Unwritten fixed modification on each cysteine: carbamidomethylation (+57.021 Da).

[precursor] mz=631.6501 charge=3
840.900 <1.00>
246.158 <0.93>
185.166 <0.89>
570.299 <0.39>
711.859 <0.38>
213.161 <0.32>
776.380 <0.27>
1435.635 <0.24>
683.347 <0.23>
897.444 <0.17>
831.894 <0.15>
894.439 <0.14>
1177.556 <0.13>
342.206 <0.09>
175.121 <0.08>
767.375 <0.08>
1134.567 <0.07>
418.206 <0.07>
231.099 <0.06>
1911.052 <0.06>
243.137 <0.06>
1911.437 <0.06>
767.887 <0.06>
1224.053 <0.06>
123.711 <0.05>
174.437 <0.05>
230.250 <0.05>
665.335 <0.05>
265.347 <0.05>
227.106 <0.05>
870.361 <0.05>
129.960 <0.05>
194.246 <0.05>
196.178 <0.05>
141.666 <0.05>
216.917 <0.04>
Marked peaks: y1+ (175.121), a2+ (185.166), b2+ (213.161), int PE (227.106), int IE (243.137), y2+ (246.158), b3+ (342.206), y4+ (418.206), y10++ (570.299), y12++ (683.347), y13++ (711.859), y14-H2O++ (767.375), y14++ (776.380), y15-H2O++ (831.894), y15++ (840.900), y16++ (897.444)
Best match: VIEEGPEPRPELEGDAR
Confidence: 99%
Modifications: none | Chemical formula: C80H129N23O30 | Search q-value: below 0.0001 | Measured neutral mass: 1891.928 Da | Order not shown by the fragments: P6-E7, P8-E13, G14-D15

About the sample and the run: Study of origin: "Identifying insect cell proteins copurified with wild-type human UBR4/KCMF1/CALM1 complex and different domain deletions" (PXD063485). The specimen is from Trichoplusia ni. Recorded for this sample: strain: High Five cells; material: purified recombinant human UBR4/KCMF1/CALM1 complex with copurified insect proteins; extract: HisTrap affinity and size-exclusion purification. The peptides result from digestion with trypsin. The instrument was Orbitrap Exploris 480, and the fragmentation method was HCD.